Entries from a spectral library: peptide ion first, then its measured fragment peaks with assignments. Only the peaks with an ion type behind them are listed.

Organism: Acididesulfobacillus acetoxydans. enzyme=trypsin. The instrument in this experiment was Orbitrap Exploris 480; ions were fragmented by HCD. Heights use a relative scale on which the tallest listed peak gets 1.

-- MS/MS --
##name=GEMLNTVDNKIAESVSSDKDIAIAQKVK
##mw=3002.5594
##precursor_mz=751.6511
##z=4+
m/z,RA,Ion
104.053,0.68,imm. M
129.103,0.83,y1-H2O
147.114,0.14,y1
159.077,0.44,a2
187.072,0.59,b2
318.113,0.65,b3
431.192,0.19,b4
557.357,0.16,y10++
573.378,0.27,y5
686.461,0.15,y6
701.904,0.35,y13++
753.747,0.21,y21+++
757.497,0.16,y7
786.772,0.29,y22+++
794.956,0.33,y15++
820.456,0.42,y23+++
858.473,1.00,y24+++
894.993,0.52,y17++
896.177,0.64,y25+++
939.837,0.38,y26+++
951.539,0.28,y18++
1130.115,0.18,y21++
Confidence: almost certain, 99%

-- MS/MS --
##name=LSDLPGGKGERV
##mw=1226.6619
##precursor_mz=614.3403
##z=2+
m/z,RA,Ion
173.130,0.03,a2
183.152,0.02,int LP-CO
201.124,0.07,b2
211.147,0.01,int LP
274.188,0.02,y2
298.141,0.14,b3-H2O
316.152,0.43,b3
340.198,0.02,int PGGK
351.702,0.01,y7++
400.227,0.39,y8++
401.241,0.10,a4
429.237,0.03,b4
456.768,0.12,y9++
460.254,0.04,y4
514.282,0.04,y10++
555.803,0.01,b11++
556.301,0.01,b11++ iso1
557.799,0.10,y11++
588.352,0.02,y5
605.335,0.05,prec-H2O++
645.374,0.03,y6
702.392,0.12,y7
782.420,0.03,y8-NH3
799.446,1.00,y8
912.531,0.04,y9
1027.558,0.07,y10
1114.590,0.04,y11
Confidence: almost certain, 99%

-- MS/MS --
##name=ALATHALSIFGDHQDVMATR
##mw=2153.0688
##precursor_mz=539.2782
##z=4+
m/z,RA,Ion
101.072,0.12,imm. Q
104.053,0.39,imm. M
110.072,0.57,imm. H
120.081,0.45,imm. F
157.134,1.00,a2
173.130,0.12,int LS-CO
175.120,0.15,y1
185.129,0.34,b2
201.125,0.13,int LS
310.154,0.23,int ATH
347.207,0.13,y3
381.192,0.16,int ATHA
478.245,0.21,y4
479.235,0.34,y8++
494.275,0.14,b5
577.315,0.32,y5
599.964,0.54,y16+++
633.643,0.14,y17+++
638.793,0.77,y11++
657.331,0.41,y18+++
692.341,0.36,y6
738.854,0.33,y13++
747.420,0.15,b8-H2O
765.431,0.14,b8
795.395,0.37,y14++
820.401,0.38,y7
830.913,0.38,y15++
Confidence: almost certain, 99%

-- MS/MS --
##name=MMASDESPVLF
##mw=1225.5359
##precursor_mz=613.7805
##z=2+
m/z,RA,Ion
102.056,0.07,imm. E
104.054,0.08,imm. M
120.081,1.00,imm. F
157.098,0.05,int SP-CO
166.087,0.53,y1
169.135,0.09,int PV-CO
185.093,0.07,int SP
197.130,0.10,int PV
235.095,0.14,a2
263.091,0.11,b2
279.172,0.42,y2
334.128,0.09,b3
475.295,0.05,y4
536.190,0.07,b5
665.223,0.05,b6
734.253,0.37,b7-H2O
752.264,0.24,b7
849.317,0.11,b8
948.380,0.18,b9
Confidence: almost certain, 99%